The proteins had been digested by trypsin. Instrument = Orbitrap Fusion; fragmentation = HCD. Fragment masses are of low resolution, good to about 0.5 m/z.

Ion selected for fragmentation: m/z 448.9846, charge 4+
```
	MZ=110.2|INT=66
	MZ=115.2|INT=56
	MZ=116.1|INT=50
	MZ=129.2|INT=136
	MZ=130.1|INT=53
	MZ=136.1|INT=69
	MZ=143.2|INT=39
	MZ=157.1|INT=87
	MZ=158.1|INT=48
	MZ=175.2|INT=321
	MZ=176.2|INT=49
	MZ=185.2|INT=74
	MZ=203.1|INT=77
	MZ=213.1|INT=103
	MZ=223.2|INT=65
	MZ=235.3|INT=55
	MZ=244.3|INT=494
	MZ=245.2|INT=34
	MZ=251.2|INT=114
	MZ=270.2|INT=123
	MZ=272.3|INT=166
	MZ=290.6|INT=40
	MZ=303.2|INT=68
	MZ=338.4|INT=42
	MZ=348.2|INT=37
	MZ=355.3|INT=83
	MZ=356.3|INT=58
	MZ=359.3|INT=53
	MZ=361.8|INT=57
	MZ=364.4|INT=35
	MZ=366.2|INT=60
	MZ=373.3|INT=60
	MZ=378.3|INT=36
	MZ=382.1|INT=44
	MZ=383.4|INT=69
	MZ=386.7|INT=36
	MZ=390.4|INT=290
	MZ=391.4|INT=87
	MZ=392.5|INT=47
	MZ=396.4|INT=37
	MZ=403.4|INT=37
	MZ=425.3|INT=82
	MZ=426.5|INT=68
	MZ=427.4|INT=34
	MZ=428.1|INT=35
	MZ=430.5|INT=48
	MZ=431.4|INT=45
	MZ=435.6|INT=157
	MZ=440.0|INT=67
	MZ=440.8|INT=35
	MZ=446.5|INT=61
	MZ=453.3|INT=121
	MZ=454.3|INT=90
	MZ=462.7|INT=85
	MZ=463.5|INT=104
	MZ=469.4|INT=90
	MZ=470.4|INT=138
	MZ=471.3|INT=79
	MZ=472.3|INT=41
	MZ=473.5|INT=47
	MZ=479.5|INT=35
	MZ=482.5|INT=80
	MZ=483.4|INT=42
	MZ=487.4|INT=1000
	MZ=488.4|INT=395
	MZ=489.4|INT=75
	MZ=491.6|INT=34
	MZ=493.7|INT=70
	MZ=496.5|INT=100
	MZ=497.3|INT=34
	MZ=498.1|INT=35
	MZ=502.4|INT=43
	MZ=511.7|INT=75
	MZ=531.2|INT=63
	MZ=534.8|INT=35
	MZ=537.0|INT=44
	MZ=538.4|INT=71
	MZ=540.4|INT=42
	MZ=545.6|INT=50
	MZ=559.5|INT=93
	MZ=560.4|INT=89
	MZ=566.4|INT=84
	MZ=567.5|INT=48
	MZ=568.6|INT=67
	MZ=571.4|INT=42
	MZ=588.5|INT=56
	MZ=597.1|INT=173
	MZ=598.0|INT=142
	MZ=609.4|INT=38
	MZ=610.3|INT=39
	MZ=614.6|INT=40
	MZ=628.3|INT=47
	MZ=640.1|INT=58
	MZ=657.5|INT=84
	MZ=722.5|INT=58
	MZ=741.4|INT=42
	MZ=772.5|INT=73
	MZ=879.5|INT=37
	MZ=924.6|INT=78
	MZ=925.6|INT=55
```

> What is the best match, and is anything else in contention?
1) SDLHIKDDPDGIPSKR: 99%

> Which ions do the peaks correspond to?
175.2 (y1), 303.2 (y2), 390.4 (y3), 487.4 (y4), 244.3 (y4^2), 657.5 (y6), 772.5 (y7), 435.6 (y8^2), 203.1 (b2), 453.3 (b4), 566.4 (b5), 924.6 (b8), 157.1 (y1-18), 469.4 (y4-18), 470.4 (y4-17), 185.2 (b2-18), 425.3 (a4), 462.7 (b8^2 or b13-18^3), 110.2 (immonium H), 391.4 (y3 isotope), 488.4 (y4 isotope), 925.6 (b8 isotope)

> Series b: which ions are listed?
b2, b4, b5 and b8.

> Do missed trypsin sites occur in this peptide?
Missed cleavages: 2; C-terminal to K6 and K15.

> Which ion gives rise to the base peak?
m/z 487.4 is identified as y4, representing the last 4 residues (PSKR), charge 1+.